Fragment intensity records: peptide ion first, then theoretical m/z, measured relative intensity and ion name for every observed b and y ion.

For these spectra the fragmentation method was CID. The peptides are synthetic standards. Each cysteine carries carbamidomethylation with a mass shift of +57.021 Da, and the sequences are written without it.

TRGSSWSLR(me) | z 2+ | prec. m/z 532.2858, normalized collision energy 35
• productMz=962.52 | int=10 | assignment=y8
• productMz=875.44 | int=659 | assignment=b8
• productMz=806.42 | int=999 | assignment=y7
• productMz=762.35 | int=330 | assignment=b7
• productMz=749.39 | int=260 | assignment=y6
• productMz=675.32 | int=140 | assignment=b6
• productMz=662.36 | int=190 | assignment=y5
• productMz=575.33 | int=190 | assignment=y4
• productMz=489.24 | int=240 | assignment=b5
• productMz=481.76 | int=190 | assignment=y8(2+)
• productMz=438.22 | int=130 | assignment=b8(2+)
• productMz=403.71 | int=90 | assignment=y7(2+)
• productMz=402.21 | int=180 | assignment=b4
• productMz=389.25 | int=210 | assignment=y3
• productMz=381.68 | int=70 | assignment=b7(2+)
• productMz=375.20 | int=100 | assignment=y6(2+)
• productMz=338.16 | int=30 | assignment=b6(2+)
• productMz=315.18 | int=50 | assignment=b3
• productMz=302.22 | int=200 | assignment=y2
• productMz=288.17 | int=110 | assignment=y4(2+)
• productMz=258.16 | int=190 | assignment=b2
• productMz=245.12 | int=50 | assignment=b5(2+)
• productMz=189.13 | int=719 | assignment=y1

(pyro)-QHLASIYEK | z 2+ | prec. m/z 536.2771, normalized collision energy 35
• productMz=925.44 | int=140 | assignment=b8
• productMz=823.46 | int=609 | assignment=y7
• productMz=796.40 | int=70 | assignment=b7
• productMz=710.37 | int=999 | assignment=y6
• productMz=639.33 | int=809 | assignment=y5
• productMz=633.34 | int=50 | assignment=b6
• productMz=552.30 | int=190 | assignment=y4
• productMz=520.25 | int=120 | assignment=b5
• productMz=480.76 | int=10 | assignment=y8(2+)
• productMz=439.22 | int=240 | assignment=y3
• productMz=433.22 | int=480 | assignment=b4
• productMz=362.18 | int=699 | assignment=b3
• productMz=276.16 | int=50 | assignment=y2
• productMz=249.10 | int=729 | assignment=b2

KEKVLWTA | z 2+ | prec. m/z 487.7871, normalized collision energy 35
• productMz=846.47 | int=421 | assignment=y7
• productMz=784.47 | int=500 | assignment=b6
• productMz=717.43 | int=158 | assignment=y6
• productMz=598.39 | int=315 | assignment=b5
• productMz=589.33 | int=79 | assignment=y5
• productMz=443.26 | int=999 | assignment=b7(2+)
• productMz=423.74 | int=26 | assignment=y7(2+)
• productMz=392.74 | int=131 | assignment=b6(2+)
• productMz=386.24 | int=131 | assignment=b3
• productMz=377.18 | int=210 | assignment=y3
• productMz=359.22 | int=79 | assignment=y6(2+)
• productMz=299.70 | int=158 | assignment=b5(2+)
• productMz=258.14 | int=79 | assignment=b2
• productMz=191.10 | int=289 | assignment=y2

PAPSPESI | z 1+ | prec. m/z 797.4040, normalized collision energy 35
• productMz=700.35 | int=60 | assignment=y7
• productMz=666.31 | int=60 | assignment=b7
• productMz=629.31 | int=999 | assignment=y6
• productMz=579.28 | int=60 | assignment=b6
• productMz=532.26 | int=30 | assignment=y5
• productMz=445.23 | int=390 | assignment=y4
• productMz=353.18 | int=50 | assignment=b4

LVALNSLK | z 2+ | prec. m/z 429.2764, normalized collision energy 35
• productMz=744.46 | int=30 | assignment=y7
• productMz=645.39 | int=999 | assignment=y6
• productMz=574.36 | int=60 | assignment=y5
• productMz=461.27 | int=30 | assignment=y4
• productMz=397.28 | int=10 | assignment=b4
• productMz=284.20 | int=30 | assignment=b3
• productMz=213.16 | int=270 | assignment=b2

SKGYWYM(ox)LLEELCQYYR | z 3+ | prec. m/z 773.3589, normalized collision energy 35
• productMz=1529.73 | int=40 | assignment=b12
• productMz=1416.65 | int=50 | assignment=b11
• productMz=1287.61 | int=70 | assignment=b10
• productMz=1273.59 | int=30 | assignment=y9
• productMz=1160.50 | int=270 | assignment=y8
• productMz=1158.57 | int=130 | assignment=b9
• productMz=1072.48 | int=440 | assignment=b16(2+)
• productMz=1045.48 | int=110 | assignment=b8
• productMz=1031.46 | int=230 | assignment=y7
• productMz=1023.46 | int=10 | assignment=y14(2+)
• productMz=990.95 | int=559 | assignment=b15(2+)
• productMz=941.93 | int=70 | assignment=y13(2+)
• productMz=932.40 | int=70 | assignment=b7
• productMz=909.42 | int=320 | assignment=b14(2+)
• productMz=902.42 | int=290 | assignment=y6
• productMz=848.89 | int=30 | assignment=y12(2+)
• productMz=845.39 | int=240 | assignment=b13(2+)
• productMz=789.33 | int=999 | assignment=y5
• productMz=785.36 | int=70 | assignment=b6
• productMz=765.37 | int=210 | assignment=b12(2+)
• productMz=708.83 | int=529 | assignment=b11(2+)
• productMz=693.84 | int=40 | assignment=y10(2+)
• productMz=644.31 | int=190 | assignment=b10(2+)
• productMz=637.30 | int=40 | assignment=y9(2+)
• productMz=629.30 | int=400 | assignment=y4
• productMz=622.30 | int=140 | assignment=b5
• productMz=580.76 | int=70 | assignment=y8(2+)
• productMz=579.79 | int=140 | assignment=b9(2+)
• productMz=523.24 | int=50 | assignment=b8(2+)
• productMz=516.23 | int=40 | assignment=y7(2+)
• productMz=501.25 | int=340 | assignment=y3
• productMz=466.70 | int=30 | assignment=b7(2+)
• productMz=451.71 | int=90 | assignment=y6(2+)
• productMz=436.22 | int=30 | assignment=b4
• productMz=395.17 | int=90 | assignment=y5(2+)
• productMz=338.18 | int=280 | assignment=y2

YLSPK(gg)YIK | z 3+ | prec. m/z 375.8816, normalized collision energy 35
• productMz=866.44 | int=20 | assignment=b6
• productMz=762.45 | int=10 | assignment=y5
• productMz=703.38 | int=40 | assignment=b5
• productMz=665.40 | int=20 | assignment=y4
• productMz=490.27 | int=30 | assignment=b7(2+)
• productMz=481.79 | int=130 | assignment=y7(2+)
• productMz=461.24 | int=10 | assignment=b4
• productMz=433.72 | int=40 | assignment=b6(2+)
• productMz=425.25 | int=999 | assignment=y6(2+)
• productMz=423.26 | int=160 | assignment=y3
• productMz=381.73 | int=140 | assignment=y5(2+)
• productMz=364.19 | int=180 | assignment=b3
• productMz=352.19 | int=80 | assignment=b5(2+)
• productMz=333.20 | int=50 | assignment=y4(2+)
• productMz=277.15 | int=330 | assignment=b2
• productMz=260.20 | int=80 | assignment=y2
• productMz=147.11 | int=100 | assignment=y1
• productMz=130.60 | int=10 | assignment=y2(2+)

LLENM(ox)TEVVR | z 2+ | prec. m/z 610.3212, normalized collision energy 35
• productMz=1106.55 | int=20 | assignment=y9
• productMz=1045.52 | int=180 | assignment=b9
• productMz=993.47 | int=999 | assignment=y8
• productMz=946.46 | int=90 | assignment=b8
• productMz=864.42 | int=679 | assignment=y7
• productMz=847.39 | int=100 | assignment=b7
• productMz=750.38 | int=160 | assignment=y6
• productMz=718.34 | int=40 | assignment=b6
• productMz=617.30 | int=10 | assignment=b5
• productMz=603.35 | int=330 | assignment=y5
• productMz=553.78 | int=450 | assignment=y9(2+)
• productMz=502.30 | int=190 | assignment=y4
• productMz=497.24 | int=500 | assignment=y8(2+)
• productMz=470.26 | int=120 | assignment=b4
• productMz=432.72 | int=30 | assignment=y7(2+)
• productMz=375.69 | int=30 | assignment=y6(2+)
• productMz=373.26 | int=390 | assignment=y3
• productMz=356.22 | int=100 | assignment=b3
• productMz=274.19 | int=230 | assignment=y2
• productMz=227.18 | int=270 | assignment=b2
• productMz=175.12 | int=70 | assignment=y1

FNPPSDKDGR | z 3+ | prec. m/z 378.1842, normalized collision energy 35
• productMz=493.24 | int=30 | assignment=y9(2+)
• productMz=436.22 | int=999 | assignment=y8(2+)
• productMz=387.69 | int=20 | assignment=y7(2+)
• productMz=262.12 | int=180 | assignment=b2
• productMz=232.14 | int=20 | assignment=y2

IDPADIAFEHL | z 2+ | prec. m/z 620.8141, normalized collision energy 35
• productMz=1012.51 | int=120 | assignment=y9
• productMz=844.42 | int=30 | assignment=y7
• productMz=729.39 | int=30 | assignment=y6
• productMz=696.36 | int=40 | assignment=b7
• productMz=564.27 | int=40 | assignment=y10(2+)
• productMz=555.27 | int=140 | assignment=b10(2+)
• productMz=545.27 | int=60 | assignment=y4
• productMz=512.24 | int=30 | assignment=b5
• productMz=506.76 | int=999 | assignment=y9(2+)
• productMz=398.20 | int=10 | assignment=y3
• productMz=397.21 | int=10 | assignment=b4
• productMz=269.16 | int=10 | assignment=y2
• productMz=229.12 | int=20 | assignment=b2

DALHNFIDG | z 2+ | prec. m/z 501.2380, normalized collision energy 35
• productMz=815.40 | int=20 | assignment=y7
• productMz=811.41 | int=749 | assignment=b7
• productMz=702.32 | int=10 | assignment=y6
• productMz=698.33 | int=140 | assignment=b6
• productMz=463.72 | int=999 | assignment=b8(2+)
• productMz=451.22 | int=10 | assignment=y4
• productMz=437.21 | int=10 | assignment=b4
• productMz=406.21 | int=140 | assignment=b7(2+)
• productMz=304.15 | int=30 | assignment=y3
• productMz=191.07 | int=210 | assignment=y2

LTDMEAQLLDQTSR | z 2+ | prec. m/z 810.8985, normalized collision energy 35
• productMz=1446.68 | int=60 | assignment=b13
• productMz=1406.66 | int=60 | assignment=y12
• productMz=1359.65 | int=120 | assignment=b12
• productMz=1291.63 | int=70 | assignment=y11
• productMz=1258.60 | int=190 | assignment=b11
• productMz=1160.59 | int=180 | assignment=y10
• productMz=1130.54 | int=170 | assignment=b10
• productMz=1031.55 | int=370 | assignment=y9
• productMz=1015.51 | int=569 | assignment=b9
• productMz=960.51 | int=280 | assignment=y8
• productMz=902.43 | int=350 | assignment=b8
• productMz=832.45 | int=490 | assignment=y7
• productMz=789.34 | int=310 | assignment=b7
• productMz=754.36 | int=60 | assignment=y13(2+)
• productMz=719.37 | int=659 | assignment=y6
• productMz=703.83 | int=70 | assignment=y12(2+)
• productMz=661.29 | int=160 | assignment=b6
• productMz=646.32 | int=20 | assignment=y11(2+)
• productMz=606.28 | int=999 | assignment=y5
• productMz=590.25 | int=120 | assignment=b5
• productMz=491.26 | int=200 | assignment=y4
• productMz=461.21 | int=40 | assignment=b4
• productMz=363.20 | int=140 | assignment=y3
• productMz=330.17 | int=40 | assignment=b3
• productMz=262.15 | int=70 | assignment=y2

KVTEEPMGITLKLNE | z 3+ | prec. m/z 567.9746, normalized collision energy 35
• productMz=1199.63 | int=10 | assignment=b11
• productMz=985.50 | int=180 | assignment=b9
• productMz=887.52 | int=120 | assignment=y8
• productMz=872.42 | int=320 | assignment=b8
• productMz=830.50 | int=20 | assignment=y7
• productMz=815.40 | int=220 | assignment=b7
• productMz=787.41 | int=90 | assignment=y14(2+)
• productMz=777.93 | int=789 | assignment=b14(2+)
• productMz=737.88 | int=20 | assignment=y13(2+)
• productMz=720.91 | int=210 | assignment=b13(2+)
• productMz=717.41 | int=999 | assignment=y6
• productMz=687.35 | int=30 | assignment=y12(2+)
• productMz=684.36 | int=60 | assignment=b6
• productMz=664.37 | int=130 | assignment=b12(2+)
• productMz=622.83 | int=60 | assignment=y11(2+)
• productMz=616.37 | int=480 | assignment=y5
• productMz=600.32 | int=170 | assignment=b11(2+)
• productMz=587.30 | int=110 | assignment=b5
• productMz=558.31 | int=230 | assignment=y10(2+)
• productMz=543.78 | int=430 | assignment=b10(2+)
• productMz=509.78 | int=60 | assignment=y9(2+)
• productMz=503.28 | int=320 | assignment=y4
• productMz=493.25 | int=869 | assignment=b9(2+)
• productMz=458.26 | int=120 | assignment=b4
• productMz=444.26 | int=110 | assignment=y8(2+)
• productMz=436.71 | int=120 | assignment=b8(2+)
• productMz=415.75 | int=100 | assignment=y7(2+)
• productMz=408.20 | int=50 | assignment=b7(2+)
• productMz=375.19 | int=80 | assignment=y3
• productMz=359.21 | int=300 | assignment=y6(2+)
• productMz=342.68 | int=50 | assignment=b6(2+)
• productMz=329.22 | int=20 | assignment=b3
• productMz=308.69 | int=10 | assignment=y5(2+)
• productMz=262.10 | int=30 | assignment=y2
• productMz=228.17 | int=20 | assignment=b2